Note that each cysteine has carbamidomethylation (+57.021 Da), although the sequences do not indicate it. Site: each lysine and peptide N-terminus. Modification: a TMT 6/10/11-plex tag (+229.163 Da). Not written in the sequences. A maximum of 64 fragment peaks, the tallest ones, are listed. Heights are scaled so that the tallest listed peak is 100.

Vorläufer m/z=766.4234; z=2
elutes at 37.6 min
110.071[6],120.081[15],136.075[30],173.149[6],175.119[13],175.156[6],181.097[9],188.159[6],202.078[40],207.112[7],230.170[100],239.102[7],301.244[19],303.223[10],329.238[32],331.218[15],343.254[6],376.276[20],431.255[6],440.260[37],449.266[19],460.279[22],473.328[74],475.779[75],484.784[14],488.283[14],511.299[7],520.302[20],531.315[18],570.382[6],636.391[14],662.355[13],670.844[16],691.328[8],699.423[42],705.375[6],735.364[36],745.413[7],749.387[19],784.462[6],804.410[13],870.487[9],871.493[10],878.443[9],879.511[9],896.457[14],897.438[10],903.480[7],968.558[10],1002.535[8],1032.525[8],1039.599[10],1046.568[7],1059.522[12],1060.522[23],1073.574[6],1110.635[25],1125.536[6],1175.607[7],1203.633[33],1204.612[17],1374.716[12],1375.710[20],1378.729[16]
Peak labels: 376.28 is y1 +K, 473.33 is y2 +P, 636.39 is y3 +Y, 870.49 is y5 +SF, 329.24 is b1 +V, 460.28 is b2 +M, 531.32 is b3 +A, 662.36 is b4 +M, 749.39 is b5 +S, 896.46 is b6 +F, 1059.52 is b7 +Y, 878.44 is b6-18, 301.24 is a1, 120.08 is imm. F, 136.08 is imm. Y, 230.17 is tag ion, 871.49 is y5 M+1
Potential peptides:
- VMAMSFYPK	0.99
Modifications: only the fixed ones; Calculated mass: 1530.8344 Da; Precursor error: -1.4 ppm; Intensity explained: 38%; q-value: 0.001; Order not fixed by the main ion series: none

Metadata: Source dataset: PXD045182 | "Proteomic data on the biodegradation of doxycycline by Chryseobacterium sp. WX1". Sample organism: Chryseobacterium sp. P567. Sample details: strain: WX1; material: cells; time: 24 h; medium: doxycycline degradation medium. Proteins were digested with trypsin. Instrument = Orbitrap Exploris 480; fragmentation = HCD.